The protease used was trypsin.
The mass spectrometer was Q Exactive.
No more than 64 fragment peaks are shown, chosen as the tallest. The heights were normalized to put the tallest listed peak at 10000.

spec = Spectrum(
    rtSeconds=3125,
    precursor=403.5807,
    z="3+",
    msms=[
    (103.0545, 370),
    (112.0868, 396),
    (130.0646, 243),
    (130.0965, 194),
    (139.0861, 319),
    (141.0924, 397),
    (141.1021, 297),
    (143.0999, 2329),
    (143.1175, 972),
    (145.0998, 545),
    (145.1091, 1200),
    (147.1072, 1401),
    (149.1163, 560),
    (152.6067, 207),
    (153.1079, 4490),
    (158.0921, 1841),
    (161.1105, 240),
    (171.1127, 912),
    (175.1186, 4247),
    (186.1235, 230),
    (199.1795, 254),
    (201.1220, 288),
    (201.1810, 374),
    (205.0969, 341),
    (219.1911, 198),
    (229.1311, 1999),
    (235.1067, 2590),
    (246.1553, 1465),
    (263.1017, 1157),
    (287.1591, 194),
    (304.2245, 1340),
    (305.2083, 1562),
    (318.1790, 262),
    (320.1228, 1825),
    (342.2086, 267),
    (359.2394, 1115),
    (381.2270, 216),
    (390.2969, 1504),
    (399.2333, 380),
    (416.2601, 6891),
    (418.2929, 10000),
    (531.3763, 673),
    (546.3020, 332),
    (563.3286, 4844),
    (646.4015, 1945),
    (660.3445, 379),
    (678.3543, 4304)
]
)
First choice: (itraq8)-ILDFGLAR
Reliability: 45%
Next best: (itraq8)-LIDFGLAR, 45%; (itraq8)-IIDFGLAR, 5%
Annotation under the best match:
112.0868 → immonium R-NH3
143.1175 → int(GL-CO)
158.0921 → y1-NH3
171.1127 → int(GL)
175.1186 → y1
205.0969 → int(FG)
229.1311 → y2-NH3
235.1067 → int(DF-CO)
246.1553 → y2
263.1017 → int(DF)
318.1790 → int(FGL)
320.1228 → int(DFG)
342.2086 → y3-NH3
359.2394 → y3
390.2969 → a1
399.2333 → y4-NH3
416.2601 → y4
418.2929 → b1
531.3763 → b2
546.3020 → y5-NH3
563.3286 → y5
646.4015 → b3
660.3445 → y6-H2O
678.3543 → y6